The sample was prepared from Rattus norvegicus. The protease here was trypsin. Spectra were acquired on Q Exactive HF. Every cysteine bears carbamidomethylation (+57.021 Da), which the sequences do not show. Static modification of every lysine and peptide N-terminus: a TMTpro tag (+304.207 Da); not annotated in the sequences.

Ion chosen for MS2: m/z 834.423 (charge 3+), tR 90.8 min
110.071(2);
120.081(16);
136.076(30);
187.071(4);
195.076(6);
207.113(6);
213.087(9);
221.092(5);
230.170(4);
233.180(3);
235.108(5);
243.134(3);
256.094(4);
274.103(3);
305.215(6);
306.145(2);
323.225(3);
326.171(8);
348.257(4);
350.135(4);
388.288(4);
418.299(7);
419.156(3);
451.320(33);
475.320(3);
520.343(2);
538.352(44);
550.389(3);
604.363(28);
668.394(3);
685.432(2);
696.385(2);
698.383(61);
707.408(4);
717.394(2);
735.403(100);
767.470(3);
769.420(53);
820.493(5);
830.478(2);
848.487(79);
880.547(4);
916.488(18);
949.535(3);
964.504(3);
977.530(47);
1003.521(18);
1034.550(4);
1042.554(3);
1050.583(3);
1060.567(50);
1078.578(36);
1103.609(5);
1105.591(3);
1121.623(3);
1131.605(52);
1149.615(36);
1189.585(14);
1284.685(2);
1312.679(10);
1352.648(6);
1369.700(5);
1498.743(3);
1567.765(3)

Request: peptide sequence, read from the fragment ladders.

The precursor ion (m/z 834.423, charge 3+) has a neutral mass of 2500.247 Da.

Take water plus a proton (19.018) as the start and read the y series from the C-terminus:
y1 451.320: +432.302 = K(+304.21)
y2 538.352: +87.032 = S
y3 698.383: +160.031 = C(+57.02)
y4 769.420: +71.037 = A
y5 916.488: +147.068 = F
y6 1003.521: +87.033 = S
y? 1189.585: +186.064 = possibly W, or A + D, or E + G
y? 1352.648: +163.063 = Y
Subtract the last y ion from the whole peptide (MH+): 1148.61 = a gap, left open

b ions in order from the N-terminus, measured from a proton (1.007):
b1 418.299: +417.292 = L/I with the terminal +304.21
b2 475.320: +57.021 = G
b3 604.363: +129.043 = E
b4 735.403: +131.040 = M
b5 848.487: +113.084 = L/I
b6 977.530: +129.043 = E
b7 1078.578: +101.048 = T
b8 1149.615: +71.037 = A
b9 1312.679: +163.064 = Y
b10 1369.700: +57.021 = G
b11 1498.743: +129.043 = E

With a calculated mass of 2500.247 Da, LGEMIETAYGESFACSK is the matched peptide. Caveat: nothing in these steps tells L from I.

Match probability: 99%
Fragment ions: immonium F = 120.081, immonium Y = 136.076, internal GE = 187.071, internal AY-CO = 207.113, internal YG = 221.092, internal AY = 235.108, internal IE = 243.134, internal GES-H2O = 256.094, internal GES = 274.103, whole tag = 305.215, internal SFA = 306.145, internal YGE = 350.135, b1 = 418.299, y1 = 451.320, b2 = 475.320, y2-H2O = 520.343, y2 = 538.352, b3 = 604.363, y3 = 698.383, a4 = 707.408, b4-H2O = 717.394, b4 = 735.403, y4 = 769.420, a5 = 820.493, b5-H2O = 830.478, b5 = 848.487, y5 = 916.488, a6 = 949.535, b6 = 977.530, y6 = 1003.521, a7 = 1050.583, b7-H2O = 1060.567, b7 = 1078.578, a8 = 1121.623, b8-H2O = 1131.605, b8 = 1149.615, y8 = 1189.585, a9 = 1284.685, b9 = 1312.679, y9 = 1352.648, b10 = 1369.700, b11 = 1498.743, b12-H2O = 1567.765